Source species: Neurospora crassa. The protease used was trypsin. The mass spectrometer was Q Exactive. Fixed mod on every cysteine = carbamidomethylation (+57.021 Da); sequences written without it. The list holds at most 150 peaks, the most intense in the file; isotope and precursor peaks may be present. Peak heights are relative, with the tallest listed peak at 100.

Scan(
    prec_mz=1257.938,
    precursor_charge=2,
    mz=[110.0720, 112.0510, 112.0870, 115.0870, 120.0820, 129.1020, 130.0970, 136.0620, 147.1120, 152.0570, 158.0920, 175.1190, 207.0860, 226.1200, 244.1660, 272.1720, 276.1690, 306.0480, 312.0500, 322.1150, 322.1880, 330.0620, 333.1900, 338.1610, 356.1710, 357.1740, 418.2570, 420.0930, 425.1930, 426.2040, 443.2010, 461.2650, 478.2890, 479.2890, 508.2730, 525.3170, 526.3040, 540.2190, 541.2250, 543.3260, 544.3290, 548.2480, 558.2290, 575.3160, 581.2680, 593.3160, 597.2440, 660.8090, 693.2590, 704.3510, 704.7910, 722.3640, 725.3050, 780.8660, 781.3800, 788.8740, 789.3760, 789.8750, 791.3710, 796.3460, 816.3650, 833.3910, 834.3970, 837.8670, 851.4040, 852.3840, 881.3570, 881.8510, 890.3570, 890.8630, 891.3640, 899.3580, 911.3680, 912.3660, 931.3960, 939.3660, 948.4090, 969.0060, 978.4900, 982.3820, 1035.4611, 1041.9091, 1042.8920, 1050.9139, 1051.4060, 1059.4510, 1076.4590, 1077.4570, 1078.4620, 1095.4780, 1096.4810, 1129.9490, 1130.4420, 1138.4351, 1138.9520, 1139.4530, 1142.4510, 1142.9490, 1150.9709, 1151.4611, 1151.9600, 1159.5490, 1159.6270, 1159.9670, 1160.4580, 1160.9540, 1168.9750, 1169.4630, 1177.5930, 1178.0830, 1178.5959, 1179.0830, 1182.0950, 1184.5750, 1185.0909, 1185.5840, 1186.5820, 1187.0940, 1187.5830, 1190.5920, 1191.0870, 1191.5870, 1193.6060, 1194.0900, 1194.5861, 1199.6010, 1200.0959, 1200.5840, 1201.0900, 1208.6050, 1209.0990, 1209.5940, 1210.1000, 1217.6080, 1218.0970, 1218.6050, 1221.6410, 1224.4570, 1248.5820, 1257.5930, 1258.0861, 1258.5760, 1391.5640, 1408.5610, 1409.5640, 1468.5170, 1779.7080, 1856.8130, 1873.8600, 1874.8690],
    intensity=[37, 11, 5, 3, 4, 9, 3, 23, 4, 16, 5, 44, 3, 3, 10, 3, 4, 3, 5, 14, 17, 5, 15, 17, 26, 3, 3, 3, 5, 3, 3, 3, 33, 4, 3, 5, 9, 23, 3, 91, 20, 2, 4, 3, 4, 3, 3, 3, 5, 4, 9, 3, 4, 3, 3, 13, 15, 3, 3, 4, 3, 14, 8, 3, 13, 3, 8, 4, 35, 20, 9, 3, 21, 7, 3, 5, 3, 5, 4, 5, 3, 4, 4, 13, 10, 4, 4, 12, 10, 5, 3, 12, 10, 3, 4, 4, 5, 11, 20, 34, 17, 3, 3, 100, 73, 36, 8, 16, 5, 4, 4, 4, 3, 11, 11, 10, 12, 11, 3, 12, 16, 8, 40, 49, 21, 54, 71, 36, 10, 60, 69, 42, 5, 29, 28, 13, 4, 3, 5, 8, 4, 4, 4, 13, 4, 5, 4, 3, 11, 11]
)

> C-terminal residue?
R, arginine.

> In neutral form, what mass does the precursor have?
Evaluating 2 × (m/z − 1.00728) gives 2513.861 Da.

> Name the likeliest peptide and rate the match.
{"AFHS(ph)DGQADS(ph)EDEDEEDRFR": "near certain, 99%"}

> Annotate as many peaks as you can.
110.0720 imm(H), 112.0870 imm(R-NH3), 120.0820 imm(F), 158.0920 y1-NH3, 175.1190 y1, 322.1880 y2, 338.1610 b3-H2O, 356.1710 b3, 357.1740 b3 iso1, 420.0930 int. HS(ph)D, 425.1930 b4-H3PO4, 461.2650 y3-NH3, 478.2890 y3, 479.2890 y3 iso1, 540.2190 b5-H3PO4, 541.2250 b5-H3PO4 iso1, 548.2480 int. EDRF, 593.3160 y4, 597.2440 b6-H3PO4, 704.3510 y5-H2O, 704.7910 y11-H3PO4²⁺, 722.3640 y5, 725.3050 b7-H3PO4, 796.3460 b8-H3PO4, 833.3910 y6-H2O, 834.3970 y6-H2O iso1, 851.4040 y6, 890.3570 y15-H3PO4²⁺, 890.8630 y15-H3PO4²⁺ iso1, 891.3640 y15-H3PO4²⁺ iso2, 911.3680 b9-H3PO4, 912.3660 b9-H3PO4 iso1, 948.4090 y7-H2O, 1077.4570 y8-H2O, 1078.4620 y8-H2O iso1, 1095.4780 y8, 1096.4810 y8 iso1, 1408.5610 y11-H3PO4, 1409.5640 y11-H3PO4 iso1, 1779.7080 y15-H3PO4

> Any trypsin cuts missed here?
1, namely after R18.

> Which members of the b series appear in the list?
b3.